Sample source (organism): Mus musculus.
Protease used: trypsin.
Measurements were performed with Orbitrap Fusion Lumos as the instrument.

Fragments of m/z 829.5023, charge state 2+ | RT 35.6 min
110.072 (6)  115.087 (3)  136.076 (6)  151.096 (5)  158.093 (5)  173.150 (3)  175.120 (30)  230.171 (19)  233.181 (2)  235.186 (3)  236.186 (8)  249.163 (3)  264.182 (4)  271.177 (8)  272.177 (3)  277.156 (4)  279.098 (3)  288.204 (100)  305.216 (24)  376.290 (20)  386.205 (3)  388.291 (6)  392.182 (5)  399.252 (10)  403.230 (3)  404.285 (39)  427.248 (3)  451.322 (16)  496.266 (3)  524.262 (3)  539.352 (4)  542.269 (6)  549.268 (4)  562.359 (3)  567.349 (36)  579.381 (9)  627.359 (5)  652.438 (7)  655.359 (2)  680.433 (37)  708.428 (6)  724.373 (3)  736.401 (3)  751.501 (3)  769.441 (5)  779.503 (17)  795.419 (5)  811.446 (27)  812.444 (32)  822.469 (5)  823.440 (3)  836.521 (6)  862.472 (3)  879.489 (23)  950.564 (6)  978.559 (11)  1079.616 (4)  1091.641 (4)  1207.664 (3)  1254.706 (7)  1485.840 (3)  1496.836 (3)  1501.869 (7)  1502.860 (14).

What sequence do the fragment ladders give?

From precursor m/z 829.5023 and charge 2+, the neutral mass comes to 1656.990 Da.

y ions, from the C-terminus, starting at water plus a proton (19.018):
y1 451.322: +432.304 = K(+304.21)
y2 579.381: +128.059 = Q
y3 708.428: +129.047 = E
y4 822.469: +114.041 = N
y5 879.489: +57.020 = G
y6 978.559: +99.070 = V
y7 1091.641: +113.082 = L/I
y8 1254.706: +163.065 = Y
From the last y ion up to MH+: 403.29 = V with the terminal +304.21

Starting from a proton (1.007), the b series reads from the N-terminus:
b1 404.285: +403.278 = V with the terminal +304.21
b2 567.349: +163.064 = Y
b3 680.433: +113.084 = L/I
b4 779.503: +99.070 = V
b5 836.521: +57.018 = G
b6 950.564: +114.043 = N
b7 1079.616: +129.052 = E
b8 1207.664: +128.048 = Q
The whole peptide (MH+ - H2O) lies 432.32 above the last b ion, matching K(+304.21)

The matched sequence, [+304.2071]-VYLVGNEQK[+304.2071], has a theoretical mass of 1656.970 Da. Note that the steps do not separate L from I.

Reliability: strong, 90%
Peak annotations:
y1: 451.322
y2: 579.381
y3: 708.428
y4: 822.469
y5: 879.489
y6: 978.559
y7: 1091.641
y8: 1254.706
b1: 404.285
b2: 567.349
b3: 680.433
b4: 779.503
b5: 836.521
b6: 950.564
b7: 1079.616
b8: 1207.664
y2-17: 562.359
a1: 376.290
a2: 539.352
a3: 652.438
YL-28 internal: 249.163
YL internal: 277.156
imm(Y): 136.076
tag ion: 305.216